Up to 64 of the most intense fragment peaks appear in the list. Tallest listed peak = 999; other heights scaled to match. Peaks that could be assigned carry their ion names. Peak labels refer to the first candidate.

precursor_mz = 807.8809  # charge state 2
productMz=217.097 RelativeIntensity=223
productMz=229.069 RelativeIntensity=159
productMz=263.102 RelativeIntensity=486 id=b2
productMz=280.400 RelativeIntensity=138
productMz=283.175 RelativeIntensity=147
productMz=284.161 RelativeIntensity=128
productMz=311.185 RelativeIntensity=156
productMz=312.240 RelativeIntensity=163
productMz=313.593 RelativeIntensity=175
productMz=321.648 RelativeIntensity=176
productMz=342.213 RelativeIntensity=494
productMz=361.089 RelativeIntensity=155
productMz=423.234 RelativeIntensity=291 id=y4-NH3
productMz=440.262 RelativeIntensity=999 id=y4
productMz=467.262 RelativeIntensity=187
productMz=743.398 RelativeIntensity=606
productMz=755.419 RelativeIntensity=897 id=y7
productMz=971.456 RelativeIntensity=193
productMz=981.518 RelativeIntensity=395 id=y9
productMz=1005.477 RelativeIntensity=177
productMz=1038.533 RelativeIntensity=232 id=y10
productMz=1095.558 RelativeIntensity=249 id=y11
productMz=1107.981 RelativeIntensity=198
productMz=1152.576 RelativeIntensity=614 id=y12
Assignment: FDEAGGGPEPFAPPAR [fairly high]
Elemental formula: C73H103N19O23; Precursor error: -0.1 ppm; Intensity explained: 55%; Bonds covered: 7 of 15; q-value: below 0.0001; Species: Chlorobaculum tepidum; Neutral mass: 1613.747 Da; Order not fixed by the main ion series: F1-D2, E3-A4, P8-E9, P10-A12, P13-R16

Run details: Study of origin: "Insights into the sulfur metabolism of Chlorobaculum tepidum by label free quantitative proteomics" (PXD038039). Sample organism: Chlorobaculum tepidum TLS. The sample: material: whole cell lysate; time: 40 hours post incubation. Protease for the digest: trypsin. The peptide ions were fragmented by HCD.